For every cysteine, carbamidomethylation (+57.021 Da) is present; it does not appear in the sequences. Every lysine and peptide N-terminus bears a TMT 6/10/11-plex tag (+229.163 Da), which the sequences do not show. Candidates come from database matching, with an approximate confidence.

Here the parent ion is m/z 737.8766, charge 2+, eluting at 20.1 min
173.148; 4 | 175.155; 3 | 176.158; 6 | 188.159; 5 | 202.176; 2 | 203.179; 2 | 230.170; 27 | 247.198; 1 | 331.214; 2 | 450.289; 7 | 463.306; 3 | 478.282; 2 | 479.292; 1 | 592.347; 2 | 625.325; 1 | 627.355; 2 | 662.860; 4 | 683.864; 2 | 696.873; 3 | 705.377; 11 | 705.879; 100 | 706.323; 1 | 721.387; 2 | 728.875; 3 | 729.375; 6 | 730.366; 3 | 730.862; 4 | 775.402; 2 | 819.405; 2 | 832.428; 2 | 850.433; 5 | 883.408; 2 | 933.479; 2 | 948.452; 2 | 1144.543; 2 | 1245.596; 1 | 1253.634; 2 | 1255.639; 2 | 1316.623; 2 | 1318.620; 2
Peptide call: TFM[Oxidation]EEESK
Estimated confidence: 0.99
Elemental formula: C58[13C]8H105N11[15N]2O22S; Calculated mass: 1473.7427 Da; Precursor mass error: -2.7 ppm; Share of listed intensity explained: 71%; Observed mass: 1473.739 Da
Fragment ions: {"463.306": "y(2)", "592.347": "y(3)", "721.387": "y(4)", "850.433": "y(5)", "1144.543": "y(7)", "331.214": "b(1)", "478.282": "b(2)", "625.325": "b(3)", "883.408": "b(5)", "832.428": "y(5)-H2O", "819.405": "b(5)-CH4SO", "948.452": "b(6)-CH4SO", "450.289": "a(2)", "705.879": "parent-CH4SO++", "728.875": "parent-H2O++", "729.375": "parent-NH3++", "230.170": "intact tag"}

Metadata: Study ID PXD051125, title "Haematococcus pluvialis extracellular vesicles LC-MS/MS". Recorded for this sample: organism: Haematococcus pluvialis; material: extracellular vesicles from culture medium; treatment: high light (350 µmol/m2/s) and sodium acetate (45 mM) stress; extract: exosome protein extraction kit, tryptic peptides; method: TMT labelling, HPLC fractionation, LC-MS/MS. Proteolysis was carried out with trypsin.